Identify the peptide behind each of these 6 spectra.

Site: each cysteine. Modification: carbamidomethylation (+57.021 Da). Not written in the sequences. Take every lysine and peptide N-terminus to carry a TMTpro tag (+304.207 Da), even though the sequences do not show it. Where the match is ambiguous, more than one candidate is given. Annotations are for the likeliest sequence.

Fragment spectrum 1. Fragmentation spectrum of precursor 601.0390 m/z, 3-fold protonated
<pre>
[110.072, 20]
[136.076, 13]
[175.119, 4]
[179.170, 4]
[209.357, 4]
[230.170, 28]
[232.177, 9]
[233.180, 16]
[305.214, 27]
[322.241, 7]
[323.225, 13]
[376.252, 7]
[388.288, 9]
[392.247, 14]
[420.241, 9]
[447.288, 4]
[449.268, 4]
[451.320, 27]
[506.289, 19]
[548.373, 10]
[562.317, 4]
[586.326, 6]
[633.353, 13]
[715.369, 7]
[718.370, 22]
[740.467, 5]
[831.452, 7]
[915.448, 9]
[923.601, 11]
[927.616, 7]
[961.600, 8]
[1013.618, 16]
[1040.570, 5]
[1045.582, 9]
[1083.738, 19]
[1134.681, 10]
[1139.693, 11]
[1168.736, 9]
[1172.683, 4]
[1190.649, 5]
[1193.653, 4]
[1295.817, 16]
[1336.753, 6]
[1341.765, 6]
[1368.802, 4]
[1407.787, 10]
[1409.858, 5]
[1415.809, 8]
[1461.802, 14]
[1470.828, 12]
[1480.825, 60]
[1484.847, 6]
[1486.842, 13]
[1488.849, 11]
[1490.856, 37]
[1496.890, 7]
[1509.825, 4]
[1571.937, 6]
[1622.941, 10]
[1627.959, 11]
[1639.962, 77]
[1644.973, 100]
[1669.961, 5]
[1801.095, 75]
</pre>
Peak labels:
451.320 → y1
1083.738 → y4
1295.817 → y6
1409.858 → y7
392.247 → b1
506.289 → b2
718.370 → b4
831.452 → b5
1801.095 → parent
305.214 → intact tag
Proposed peptides: {"SNPDLSKK": 0.90}
Molecular formula: C61[13C]21H140N14[15N]6O23
Source protein: Kelch-like protein 41 (KLHL41, A0A9F2N2A7)
Order not fixed by the main ion series: P3-D4, S6-K7

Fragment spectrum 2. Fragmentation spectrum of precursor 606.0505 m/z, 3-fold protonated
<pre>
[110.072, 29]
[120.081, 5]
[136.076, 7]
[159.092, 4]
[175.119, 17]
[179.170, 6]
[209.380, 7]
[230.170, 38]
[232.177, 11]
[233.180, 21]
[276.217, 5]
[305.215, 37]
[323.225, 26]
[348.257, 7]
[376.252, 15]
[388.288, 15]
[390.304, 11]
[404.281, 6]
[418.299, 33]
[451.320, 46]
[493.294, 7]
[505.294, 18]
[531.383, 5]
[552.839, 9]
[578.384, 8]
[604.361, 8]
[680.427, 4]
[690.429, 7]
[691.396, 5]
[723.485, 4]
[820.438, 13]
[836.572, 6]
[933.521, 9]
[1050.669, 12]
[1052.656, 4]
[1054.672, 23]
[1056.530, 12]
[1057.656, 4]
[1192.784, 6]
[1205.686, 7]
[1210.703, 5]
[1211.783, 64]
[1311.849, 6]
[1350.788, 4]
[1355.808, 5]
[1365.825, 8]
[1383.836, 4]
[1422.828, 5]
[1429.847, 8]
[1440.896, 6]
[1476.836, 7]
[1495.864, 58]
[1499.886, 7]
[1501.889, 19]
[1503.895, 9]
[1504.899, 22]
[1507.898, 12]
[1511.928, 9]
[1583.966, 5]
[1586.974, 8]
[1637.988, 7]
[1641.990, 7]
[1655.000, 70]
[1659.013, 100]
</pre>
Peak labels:
451.320 → y1
418.299 → b1
691.396 → b4
820.438 → b5
933.521 → b6
1365.825 → b7
390.304 → a1
305.215 → intact tag
Proposed peptides: {"LSADELKK": 0.90}
Molecular formula: C63[13C]21H145N13[15N]6O23
Source protein: 2',3'-cyclic-nucleotide 3'-phosphodiesterase (CNP, A0A9F2PNB9)
Order not fixed by the main ion series: S2-D4

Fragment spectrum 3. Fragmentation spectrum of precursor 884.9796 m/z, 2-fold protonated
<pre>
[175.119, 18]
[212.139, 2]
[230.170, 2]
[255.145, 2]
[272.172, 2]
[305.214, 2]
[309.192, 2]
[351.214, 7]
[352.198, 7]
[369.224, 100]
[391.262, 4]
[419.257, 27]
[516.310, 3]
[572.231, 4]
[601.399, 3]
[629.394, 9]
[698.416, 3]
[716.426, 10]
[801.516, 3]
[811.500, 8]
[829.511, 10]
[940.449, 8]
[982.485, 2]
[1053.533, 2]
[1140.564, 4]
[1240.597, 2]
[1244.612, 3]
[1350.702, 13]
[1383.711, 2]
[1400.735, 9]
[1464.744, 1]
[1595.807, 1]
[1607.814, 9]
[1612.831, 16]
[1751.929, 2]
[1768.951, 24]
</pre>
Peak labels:
175.119 → y1
272.172 → y2
369.224 → y3
940.449 → y9
1053.533 → y10
1140.564 → y11
1350.702 → y13
419.257 → b1
516.310 → b2
629.394 → b3
716.426 → b4
829.511 → b5
1400.735 → b11
255.145 → y2-NH3
351.214 → y3-H2O
352.198 → y3-NH3
698.416 → b4-H2O
811.500 → b5-H2O
1383.711 → b11-NH3
391.262 → a1
601.399 → a3
801.516 → a5
1768.951 → parent
572.231 → PNTGSD internal
305.214 → intact tag
Proposed peptides: {"NPISLPNTGSDPPR": 0.99}
Molecular formula: C70[13C]7H126N20[15N]2O25
Source protein: Zyxin (ZYX, A0A9F2QBF9)
Order not fixed by the main ion series: P6-D11

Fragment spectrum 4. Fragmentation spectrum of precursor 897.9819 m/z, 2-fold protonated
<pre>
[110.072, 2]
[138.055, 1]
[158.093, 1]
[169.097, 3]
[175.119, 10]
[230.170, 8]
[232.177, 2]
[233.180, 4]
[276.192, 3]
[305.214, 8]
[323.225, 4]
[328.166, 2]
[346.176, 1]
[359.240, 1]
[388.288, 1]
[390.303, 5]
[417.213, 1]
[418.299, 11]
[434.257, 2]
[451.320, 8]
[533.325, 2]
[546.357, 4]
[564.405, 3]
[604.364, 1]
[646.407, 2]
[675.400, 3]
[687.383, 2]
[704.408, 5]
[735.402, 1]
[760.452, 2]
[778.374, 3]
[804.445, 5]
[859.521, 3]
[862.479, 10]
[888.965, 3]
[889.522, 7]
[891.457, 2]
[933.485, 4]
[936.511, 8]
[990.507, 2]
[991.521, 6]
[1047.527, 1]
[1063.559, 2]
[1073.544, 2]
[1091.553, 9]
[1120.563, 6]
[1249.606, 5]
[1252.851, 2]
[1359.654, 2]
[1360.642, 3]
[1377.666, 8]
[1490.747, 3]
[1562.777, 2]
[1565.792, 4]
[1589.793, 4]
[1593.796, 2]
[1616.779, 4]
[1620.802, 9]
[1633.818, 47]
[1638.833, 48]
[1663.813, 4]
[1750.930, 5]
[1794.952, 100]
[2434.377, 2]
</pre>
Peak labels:
175.119 → y1
359.240 → y3
704.408 → y6
862.479 → y8
991.521 → y9
1120.563 → y10
1249.606 → y11
1377.666 → y12
418.299 → b1
546.357 → b2
675.400 → b3
804.445 → b4
933.485 → b5
990.507 → b6
1091.553 → b7
158.093 → y1-NH3
687.383 → y6-NH3
1359.654 → y12-H2O
1360.642 → y12-NH3
1073.544 → b7-H2O
1490.747 → b11-NH3
390.303 → a1
1063.559 → a7
1794.952 → parent
328.166 → TPF-H2O internal
346.176 → TPF internal
417.213 → PFTA internal
305.214 → intact tag
Proposed peptides: {"LQEEEGTPFTAIR": 0.99}
Molecular formula: C73[13C]7H128N18[15N]2O26
Source protein: Cyclin-dependent kinase 14 (CDK14, A0A9F2KUQ4)
Order not fixed by the main ion series: P8-T10, A11-I12

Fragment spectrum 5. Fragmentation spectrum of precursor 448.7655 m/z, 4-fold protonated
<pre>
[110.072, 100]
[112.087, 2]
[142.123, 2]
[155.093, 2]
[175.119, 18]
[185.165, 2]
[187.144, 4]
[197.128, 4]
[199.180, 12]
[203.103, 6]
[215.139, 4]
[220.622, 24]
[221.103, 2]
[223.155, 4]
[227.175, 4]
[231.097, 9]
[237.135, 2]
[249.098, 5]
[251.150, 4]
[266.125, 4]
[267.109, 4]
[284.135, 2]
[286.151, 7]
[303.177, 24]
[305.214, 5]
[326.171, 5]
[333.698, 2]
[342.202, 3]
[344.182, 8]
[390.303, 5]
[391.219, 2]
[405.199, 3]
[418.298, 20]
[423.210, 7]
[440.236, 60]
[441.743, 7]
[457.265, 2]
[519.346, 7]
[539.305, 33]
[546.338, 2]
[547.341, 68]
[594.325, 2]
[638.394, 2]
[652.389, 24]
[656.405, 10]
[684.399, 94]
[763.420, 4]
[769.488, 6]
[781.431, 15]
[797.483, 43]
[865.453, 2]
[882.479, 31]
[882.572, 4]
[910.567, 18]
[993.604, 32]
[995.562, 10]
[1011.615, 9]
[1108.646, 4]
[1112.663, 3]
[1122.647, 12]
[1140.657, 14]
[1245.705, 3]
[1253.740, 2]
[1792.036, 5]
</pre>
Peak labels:
175.119 → y1
303.177 → y2
440.236 → y3
220.622 → y3(2+)
539.305 → y4
652.389 → y5
781.431 → y6
391.219 → y6(2+)
882.479 → y7
441.743 → y7(2+)
995.562 → y8
1108.646 → y9
1245.705 → y10
418.298 → b1
547.341 → b2
684.399 → b3
797.483 → b4
910.567 → b5
1011.615 → b6
1140.657 → b7
1253.740 → b8
286.151 → y2-NH3
423.210 → y3-NH3
763.420 → y6-H2O
865.453 → y7-NH3
333.698 → b3-H2O(2+)
993.604 → b6-H2O
1122.647 → b7-H2O
390.303 → a1
519.346 → a2
656.405 → a3
769.488 → a4
882.572 → a5
1112.663 → a7
1792.036 → parent
187.144 → IT-CO internal
197.128 → IT-H2O internal
199.180 → LI-CO internal
203.103 → TE-CO internal
215.139 → IT internal
223.155 → HL-CO internal
227.175 → LI internal
231.097 → TE internal
237.135 → VH internal
249.098 → EH-H2O internal
251.150 → HL internal
266.125 → HQ internal
267.109 → EH internal
326.171 → ITE-H2O internal
342.202 → ELV internal
344.182 → ITE internal
457.265 → LITE internal
110.072 → immonium H
112.087 → immonium R-NH3
305.214 → intact tag
Proposed peptides: {"LEHLITELVHQR": 0.99}
Molecular formula: C74[13C]7H135N21[15N]2O22
Source protein: Dynein heavy chain, cytosolic (DYNC1H1, A0A9F3QUA9)
Order not fixed by the main ion series: none

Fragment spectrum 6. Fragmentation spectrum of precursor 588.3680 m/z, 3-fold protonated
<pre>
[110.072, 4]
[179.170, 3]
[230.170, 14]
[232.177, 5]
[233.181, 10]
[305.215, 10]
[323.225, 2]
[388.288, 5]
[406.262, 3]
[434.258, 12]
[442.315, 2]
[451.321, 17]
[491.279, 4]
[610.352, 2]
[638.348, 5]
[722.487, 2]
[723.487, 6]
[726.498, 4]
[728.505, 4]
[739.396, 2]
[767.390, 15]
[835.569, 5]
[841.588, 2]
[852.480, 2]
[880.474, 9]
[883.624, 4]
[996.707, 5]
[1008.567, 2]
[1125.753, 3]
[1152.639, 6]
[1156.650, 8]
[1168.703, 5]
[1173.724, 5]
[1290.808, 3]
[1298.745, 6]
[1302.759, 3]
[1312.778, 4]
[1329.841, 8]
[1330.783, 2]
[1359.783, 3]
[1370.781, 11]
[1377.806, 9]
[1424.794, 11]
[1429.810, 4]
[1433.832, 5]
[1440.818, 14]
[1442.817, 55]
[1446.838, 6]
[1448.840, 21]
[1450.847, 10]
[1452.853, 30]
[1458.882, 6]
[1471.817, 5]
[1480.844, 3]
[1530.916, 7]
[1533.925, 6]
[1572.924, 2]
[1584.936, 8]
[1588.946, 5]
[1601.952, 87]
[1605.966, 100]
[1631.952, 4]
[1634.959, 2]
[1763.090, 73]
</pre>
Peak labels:
451.321 → y1
883.624 → y2
442.315 → y2(2+)
996.707 → y3
1125.753 → y4
1329.841 → y6
434.258 → b1
491.279 → b2
638.348 → b3
767.390 → b4
880.474 → b5
1312.778 → b6
406.262 → a1
610.352 → a3
739.396 → a4
852.480 → a5
1763.090 → parent
305.215 → intact tag
Proposed peptides: {"EGFEIKK": 0.90}
Molecular formula: C63[13C]21H138N12[15N]6O21
Source protein: Glucosidase 2 subunit beta (PRKCSH, A0A9F2MX64)
Order not fixed by the main ion series: none

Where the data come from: This one is from Python bivittatus. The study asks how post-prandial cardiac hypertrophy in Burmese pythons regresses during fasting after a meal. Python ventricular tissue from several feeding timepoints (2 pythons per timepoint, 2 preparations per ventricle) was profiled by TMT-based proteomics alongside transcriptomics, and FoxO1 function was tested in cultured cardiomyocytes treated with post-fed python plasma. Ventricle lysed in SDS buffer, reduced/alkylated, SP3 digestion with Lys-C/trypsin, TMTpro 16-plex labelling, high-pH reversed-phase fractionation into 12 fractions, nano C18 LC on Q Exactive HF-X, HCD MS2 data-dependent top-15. Digestion of the proteins employed trypsin. Analysis was carried out on Q Exactive HF-X. The software merged each recognised isotope cluster into one peak at charge 1.